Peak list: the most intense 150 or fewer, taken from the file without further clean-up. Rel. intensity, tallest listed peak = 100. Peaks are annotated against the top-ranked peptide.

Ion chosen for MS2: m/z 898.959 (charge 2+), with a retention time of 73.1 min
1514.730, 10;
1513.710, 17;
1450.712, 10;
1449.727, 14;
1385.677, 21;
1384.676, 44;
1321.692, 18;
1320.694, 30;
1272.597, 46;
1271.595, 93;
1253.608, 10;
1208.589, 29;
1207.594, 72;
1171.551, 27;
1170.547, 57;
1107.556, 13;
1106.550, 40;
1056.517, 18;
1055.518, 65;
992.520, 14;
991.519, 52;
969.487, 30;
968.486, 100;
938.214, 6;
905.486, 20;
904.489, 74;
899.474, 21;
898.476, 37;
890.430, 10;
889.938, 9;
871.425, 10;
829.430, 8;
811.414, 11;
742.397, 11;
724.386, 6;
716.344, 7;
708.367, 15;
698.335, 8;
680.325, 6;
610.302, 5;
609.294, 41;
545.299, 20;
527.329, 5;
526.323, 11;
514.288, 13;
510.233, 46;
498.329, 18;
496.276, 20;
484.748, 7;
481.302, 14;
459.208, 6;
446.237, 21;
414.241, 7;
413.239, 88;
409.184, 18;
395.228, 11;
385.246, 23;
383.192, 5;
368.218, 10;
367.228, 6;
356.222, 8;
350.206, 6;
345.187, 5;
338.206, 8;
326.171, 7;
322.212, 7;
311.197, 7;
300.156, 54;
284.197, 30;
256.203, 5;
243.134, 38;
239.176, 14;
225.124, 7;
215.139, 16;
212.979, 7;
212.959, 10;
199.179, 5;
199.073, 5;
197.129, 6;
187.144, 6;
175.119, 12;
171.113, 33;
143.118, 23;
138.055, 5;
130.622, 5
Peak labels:
- 143.118: a2
- 171.113: b2
- 175.119: y1
- 187.144: int(LT-CO)
- 197.129: int(LT-H2O)
- 215.139: int(LT)
- 225.124: int(IE-H2O)
- 243.134: int(IE)
- 256.203: a3
- 284.197: b3
- 300.156: int(GIE)
- 345.187: y3-CH4SO
- 385.246: a4
- 395.228: b4-H2O
- 409.184: y3
- 413.239: b4
- 414.241: b4 isotope
- 446.237: y4-CH4SO
- 459.208: int(ELTD)
- 484.748: y8++
- 498.329: a5
- 510.233: y4
- 526.323: b5
- 527.329: b5 isotope
- 708.367: y6
- 724.386: b7-H2O
- 742.397: b7
- 811.414: b8-H2O
- 829.430: b8
- 871.425: y7
- 904.489: y8-CH4SO
- 905.486: y8-CH4SO isotope
- 968.486: y8
- 969.487: y8 isotope
- 991.519: y9-CH4SO
- 992.520: y9-CH4SO isotope
- 1055.518: y9
- 1056.517: y9 isotope
- 1106.550: y10-CH4SO
- 1107.556: y10-CH4SO isotope
- 1170.547: y10
- 1171.551: y10 isotope
- 1207.594: y11-CH4SO
- 1208.589: y11-CH4SO isotope
- 1271.595: y11
- 1272.597: y11 isotope
- 1384.676: y12
- 1385.677: y12 isotope
- 1449.727: y13-CH4SO
- 1513.710: y13
Likeliest peptide: IGIELTDSPYVVTSM(ox)R
Confidence: confident
Mods: oxidation on M15
Chemical formula: C78H129N19O27S
Monoisotopic mass: 1795.9026 Da
Intensity explained: 77%
Bonds covered: 12 of 15
Protein's organism: Bos taurus
Measured neutral mass: 1795.903 Da

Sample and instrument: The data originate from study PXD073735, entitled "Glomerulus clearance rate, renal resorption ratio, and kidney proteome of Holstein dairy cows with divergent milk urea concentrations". The biological source of the sample is Bos taurus. Experimental condition: strain: German Holstein; material: kidney cortex and medulla; medium: total mixed ration, 15% crude protein. Enzymatic digestion was performed using trypsin. Data were collected on Q Exactive HF.